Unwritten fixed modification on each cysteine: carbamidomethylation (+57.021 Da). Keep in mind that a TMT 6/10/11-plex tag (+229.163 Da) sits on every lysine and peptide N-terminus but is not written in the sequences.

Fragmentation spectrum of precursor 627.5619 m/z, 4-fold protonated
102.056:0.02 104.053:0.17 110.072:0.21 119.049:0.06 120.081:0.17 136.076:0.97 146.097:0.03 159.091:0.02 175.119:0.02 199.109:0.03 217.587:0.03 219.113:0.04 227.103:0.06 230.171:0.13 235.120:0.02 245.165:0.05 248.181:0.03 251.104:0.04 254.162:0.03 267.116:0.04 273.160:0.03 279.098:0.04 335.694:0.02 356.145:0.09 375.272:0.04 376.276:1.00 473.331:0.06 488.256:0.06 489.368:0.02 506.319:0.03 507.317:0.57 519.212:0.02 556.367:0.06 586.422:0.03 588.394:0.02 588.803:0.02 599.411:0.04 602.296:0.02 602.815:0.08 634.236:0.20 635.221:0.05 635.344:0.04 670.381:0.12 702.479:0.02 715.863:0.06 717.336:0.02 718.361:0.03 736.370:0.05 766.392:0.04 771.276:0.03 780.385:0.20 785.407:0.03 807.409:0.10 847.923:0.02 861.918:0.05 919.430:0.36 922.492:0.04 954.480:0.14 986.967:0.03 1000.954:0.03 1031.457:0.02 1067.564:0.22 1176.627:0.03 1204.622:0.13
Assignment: EEFTAFLHPEEYDYMK, probability 0.99
Intensity explained: 85% | Cleavages seen: 12 of 15 | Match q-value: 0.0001 | From protein: Calumenin (Calu, O35783) | Location: 174-189 | Residues whose order the peaks leave open: E1-E2, F3-T4, P9-E10
Annotation: y1 376.276 | y2 507.317 | y2^2+ 254.162 | y3 670.381 | y3^2+ 335.694 | y4 785.407 | b2 488.256 | b4 736.370 | b5 807.409 | b6 954.480 | b7 1067.564 | b8 1204.622 | b8^2+ 602.815 | b10^2+ 715.863 | b11^2+ 780.385 | b12^2+ 861.918 | b13^2+ 919.430 | b14^2+ 1000.954 | b4-H2O 718.361 | a8 1176.627 | int PE-CO 199.109 | int AF 219.113 | int PE 227.103 | int HP 235.120 | int YD-CO 251.104 | int YD 279.098 | int PEE 356.145 | int PEEY 519.212 | int PEEYD 634.236 | immonium E 102.056 | immonium M 104.053 | immonium H 110.072 | immonium F 120.081 | immonium Y 136.076 | tag ion 230.171

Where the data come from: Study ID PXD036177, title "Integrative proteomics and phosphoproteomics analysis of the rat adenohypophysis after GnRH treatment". The analysed material came from Rattus norvegicus. Experimental condition: material: adenohypophysis; multiplexed conditions: negative control and GnRH (gonadorelin) treated. Protein cleavage by trypsin. Measured on Q Exactive HF (HCD).